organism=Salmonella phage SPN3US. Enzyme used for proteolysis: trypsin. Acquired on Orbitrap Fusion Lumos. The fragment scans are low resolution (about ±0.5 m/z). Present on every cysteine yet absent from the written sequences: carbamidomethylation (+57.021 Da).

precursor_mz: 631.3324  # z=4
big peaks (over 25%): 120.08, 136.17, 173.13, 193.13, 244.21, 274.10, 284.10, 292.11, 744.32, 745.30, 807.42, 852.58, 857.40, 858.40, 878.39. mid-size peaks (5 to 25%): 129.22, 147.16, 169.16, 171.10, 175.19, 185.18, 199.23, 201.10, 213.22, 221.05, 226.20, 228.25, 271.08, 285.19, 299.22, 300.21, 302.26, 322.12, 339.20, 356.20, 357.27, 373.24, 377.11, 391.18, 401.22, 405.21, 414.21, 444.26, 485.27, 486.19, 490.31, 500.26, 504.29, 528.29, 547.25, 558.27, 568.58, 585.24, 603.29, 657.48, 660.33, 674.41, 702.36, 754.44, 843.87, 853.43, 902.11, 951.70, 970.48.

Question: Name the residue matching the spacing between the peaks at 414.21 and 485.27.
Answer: For a gap of 71.06, the match is alanine (A), with residue mass 71.04.

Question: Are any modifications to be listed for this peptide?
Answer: Modifications to report: none.

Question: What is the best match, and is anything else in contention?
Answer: GYTSLVVVPVGHHSVEDFNAGLPK
Match probability: 99%
Lower-ranked matches: none close

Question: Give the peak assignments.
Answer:
120.08 → imm(F)
136.17 → imm(Y)
147.16 → y1
193.13 → a2
221.05 → b2
226.20 → y2-H2O
244.21 → y2
322.12 → b3
339.20 → y3-H2O
391.18 → b4-H2O
414.21 → y4
485.27 → y5
504.29 → b5-H2O
603.29 → b6-H2O
657.48 → y12 2+
702.36 → b7-H2O
754.44 → y14 2+
852.58 → y16 2+
902.11 → y17 2+
951.70 → y18 2+

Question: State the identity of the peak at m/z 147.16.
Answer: Peak m/z 147.16 -> y1: the last residue (K), charge 1+.

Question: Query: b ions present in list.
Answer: b2 and b3.

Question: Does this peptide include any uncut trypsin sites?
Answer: Missed cleavages: none.

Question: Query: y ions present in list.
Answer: y1, y2, y4, y5, y12, y14, y16, y17 and y18.